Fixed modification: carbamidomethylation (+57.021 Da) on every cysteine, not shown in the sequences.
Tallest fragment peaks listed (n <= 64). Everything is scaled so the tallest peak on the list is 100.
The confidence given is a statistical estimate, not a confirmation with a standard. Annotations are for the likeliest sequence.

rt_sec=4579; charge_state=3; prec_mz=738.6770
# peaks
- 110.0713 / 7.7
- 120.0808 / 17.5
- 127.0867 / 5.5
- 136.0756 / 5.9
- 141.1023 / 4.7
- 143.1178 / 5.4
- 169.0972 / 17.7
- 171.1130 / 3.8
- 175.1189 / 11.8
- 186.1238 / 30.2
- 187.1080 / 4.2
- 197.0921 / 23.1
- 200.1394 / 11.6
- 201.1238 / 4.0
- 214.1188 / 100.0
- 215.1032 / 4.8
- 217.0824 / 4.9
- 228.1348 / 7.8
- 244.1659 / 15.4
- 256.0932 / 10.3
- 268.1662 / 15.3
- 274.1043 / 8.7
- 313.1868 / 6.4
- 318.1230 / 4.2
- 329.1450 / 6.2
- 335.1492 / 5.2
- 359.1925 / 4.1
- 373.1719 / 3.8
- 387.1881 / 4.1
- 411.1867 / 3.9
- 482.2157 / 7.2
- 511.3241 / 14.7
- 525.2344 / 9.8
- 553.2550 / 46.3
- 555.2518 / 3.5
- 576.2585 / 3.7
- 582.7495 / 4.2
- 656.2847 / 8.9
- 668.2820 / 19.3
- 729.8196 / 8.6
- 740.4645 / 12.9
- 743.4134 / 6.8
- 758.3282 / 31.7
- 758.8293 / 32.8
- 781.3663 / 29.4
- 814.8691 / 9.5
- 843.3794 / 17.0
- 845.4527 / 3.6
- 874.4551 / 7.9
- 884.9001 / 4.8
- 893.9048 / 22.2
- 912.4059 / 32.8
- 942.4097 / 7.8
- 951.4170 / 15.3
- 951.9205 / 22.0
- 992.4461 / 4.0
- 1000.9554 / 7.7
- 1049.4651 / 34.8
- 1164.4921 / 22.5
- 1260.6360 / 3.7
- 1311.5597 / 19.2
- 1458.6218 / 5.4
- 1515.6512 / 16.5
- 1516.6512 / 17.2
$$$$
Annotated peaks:
175.1189,y1
335.1492,y2
482.2157,y3
553.2550,y4
668.2820,y5
781.3663,y6
912.4059,y7
1049.4651,y8
525.2344,y8^2
1164.4921,y9
582.7495,y9^2
1311.5597,y10
656.2847,y10^2
1458.6218,y11
729.8196,y11^2
1515.6512,y12
758.3282,y12^2
814.8691,y13^2
843.3794,y14^2
893.9048,y15^2
951.4170,y16^2
1000.9554,y17^2
214.1188,b2
313.1868,b3
318.1230,y2-17
884.9001,y15-18^2
942.4097,y16-18^2
992.4461,y17-17^2
197.0921,b2-17
411.1867,b4-17
186.1238,a2
143.1178,internal GI-28
171.1130,internal GI
187.1080,internal VD-28
215.1032,internal VD
217.0824,internal DT
228.1348,internal GIG
256.0932,internal DTG-18
274.1043,internal DTG
329.1450,internal NVD
373.1719,internal VDTG
387.1881,internal DTGI
110.0713,imm. H
120.0808,imm. F
758.8293,y12^2 M+1
951.9205,y16^2 M+1
1516.6512,y12 M+1
Proposed peptides: {"VNVDTGIGFFDHMLDAFCR": "confident, 99%"}
Molecular formula: C98H144N26O29S2; Monoisotopic mass: 2213.0034 Da; Intensity explained: 84%; Bond coverage: 17 of 18; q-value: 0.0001; From protein: Imidazoleglycerol-phosphate dehydratase (hisB, A0A857DIL6); Protein's organism: Dehalobacter restrictus; Precursor neutral mass: 2213.009 Da

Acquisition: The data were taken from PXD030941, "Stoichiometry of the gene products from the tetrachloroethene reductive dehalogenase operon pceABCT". Derived from Dehalobacter restrictus. Digestion: trypsin. Instrument used: Orbitrap Exploris 480. Fragmentation used: HCD.